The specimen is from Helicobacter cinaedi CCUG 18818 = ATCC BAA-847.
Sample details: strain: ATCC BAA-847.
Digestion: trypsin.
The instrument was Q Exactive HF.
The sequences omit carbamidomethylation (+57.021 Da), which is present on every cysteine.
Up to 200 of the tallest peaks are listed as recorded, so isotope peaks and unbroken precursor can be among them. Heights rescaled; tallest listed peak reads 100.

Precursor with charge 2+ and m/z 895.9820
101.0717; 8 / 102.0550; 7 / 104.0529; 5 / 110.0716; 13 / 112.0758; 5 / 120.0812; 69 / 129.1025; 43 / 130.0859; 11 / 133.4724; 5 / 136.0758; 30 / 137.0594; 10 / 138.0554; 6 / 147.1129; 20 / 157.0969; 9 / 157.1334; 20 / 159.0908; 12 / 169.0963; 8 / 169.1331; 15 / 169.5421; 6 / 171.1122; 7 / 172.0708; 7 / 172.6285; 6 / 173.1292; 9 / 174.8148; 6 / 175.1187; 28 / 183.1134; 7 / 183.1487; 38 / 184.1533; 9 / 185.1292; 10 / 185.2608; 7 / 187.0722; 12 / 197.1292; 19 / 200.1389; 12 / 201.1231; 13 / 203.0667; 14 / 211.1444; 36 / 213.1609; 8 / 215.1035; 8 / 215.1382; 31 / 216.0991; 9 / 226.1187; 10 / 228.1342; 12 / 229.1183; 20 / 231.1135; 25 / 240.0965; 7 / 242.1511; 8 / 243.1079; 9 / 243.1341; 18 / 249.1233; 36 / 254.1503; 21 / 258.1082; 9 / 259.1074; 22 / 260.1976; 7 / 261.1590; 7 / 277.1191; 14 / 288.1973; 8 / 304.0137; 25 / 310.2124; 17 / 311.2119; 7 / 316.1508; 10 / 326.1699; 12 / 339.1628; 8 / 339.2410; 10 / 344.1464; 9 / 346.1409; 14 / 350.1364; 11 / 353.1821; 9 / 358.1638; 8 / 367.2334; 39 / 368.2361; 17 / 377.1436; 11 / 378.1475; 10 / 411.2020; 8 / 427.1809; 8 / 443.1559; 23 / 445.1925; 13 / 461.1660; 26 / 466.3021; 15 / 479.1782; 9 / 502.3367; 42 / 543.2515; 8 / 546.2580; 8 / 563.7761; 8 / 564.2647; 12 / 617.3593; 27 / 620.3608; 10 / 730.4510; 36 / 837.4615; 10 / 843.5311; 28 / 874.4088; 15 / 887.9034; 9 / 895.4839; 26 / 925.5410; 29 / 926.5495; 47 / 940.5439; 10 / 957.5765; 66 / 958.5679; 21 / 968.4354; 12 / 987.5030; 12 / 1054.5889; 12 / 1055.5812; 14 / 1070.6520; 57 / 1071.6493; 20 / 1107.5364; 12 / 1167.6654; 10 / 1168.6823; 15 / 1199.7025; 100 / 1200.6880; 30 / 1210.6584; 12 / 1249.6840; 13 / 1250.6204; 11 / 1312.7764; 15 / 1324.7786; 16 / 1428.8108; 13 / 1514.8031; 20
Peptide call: EFSDIELNLLDTLLR
Confidence: confident
PTMs: none | Monoisotopic mass: 1789.9462 Da | Explained intensity: 34% | Bond coverage: 10 of 14
Annotation:
175.1187,y1
502.3367,y4
617.3593,y5
730.4510,y6
843.5311,y7
957.5765,y8
1070.6520,y9
1199.7025,y10
1312.7764,y11
277.1191,b2
479.1782,b4
940.5439,y8-NH3
259.1074,b2-H2O
346.1409,b3-H2O
461.1660,b4-H2O
102.0550,a1
249.1233,a2
316.1508,internal SDI
350.1364,internal FSD
358.1638,internal DIE
445.1925,internal SDIE
120.0812,imm F
1071.6493,y9 M+1